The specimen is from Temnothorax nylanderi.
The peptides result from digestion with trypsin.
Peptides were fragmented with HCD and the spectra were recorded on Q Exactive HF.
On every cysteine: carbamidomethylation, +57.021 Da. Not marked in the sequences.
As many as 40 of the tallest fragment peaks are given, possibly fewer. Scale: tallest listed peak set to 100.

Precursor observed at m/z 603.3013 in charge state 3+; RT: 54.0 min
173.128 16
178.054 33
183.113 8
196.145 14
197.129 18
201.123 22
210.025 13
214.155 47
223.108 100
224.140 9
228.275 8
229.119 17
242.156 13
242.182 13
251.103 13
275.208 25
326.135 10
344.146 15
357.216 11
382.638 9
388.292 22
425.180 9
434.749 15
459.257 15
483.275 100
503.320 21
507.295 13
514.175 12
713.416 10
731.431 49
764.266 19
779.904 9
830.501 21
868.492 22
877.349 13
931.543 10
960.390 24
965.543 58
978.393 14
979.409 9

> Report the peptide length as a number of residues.
15 residues in total.

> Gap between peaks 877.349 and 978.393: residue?
It works out to 101.044, which fits threonine (T) (residue mass 101.048).

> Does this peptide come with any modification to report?
Yes, it carries oxidation on M3.

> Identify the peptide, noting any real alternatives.
1) SYM(ox)NHDLTVEVDLKK (confident, 99%)

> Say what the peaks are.
  275.21 y2
  388.29 y3
  503.32 y4
  731.43 y6
  830.50 y7
  931.54 y8
  251.10 b2
  764.27 b6
  382.64 b6^2+
  877.35 b7
  978.39 b8
  713.42 y6-H2O
  357.22 y6-H2O^2+
  960.39 b8-H2O
  223.11 a2
  173.13 int(TV-CO)
  183.11 int(TV-H2O)
  201.12 int(TV)
  229.12 int(DL)
  326.14 int(EVD-H2O)
  344.15 int(EVD)
  514.18 int(M(ox)NHD)
Further peaks fit a co-eluting peptide: QIPPAQLPNTK, 2+, precursor 603.85. Ions: y4 459.26, b5 507.30, y8 868.49, y9 965.54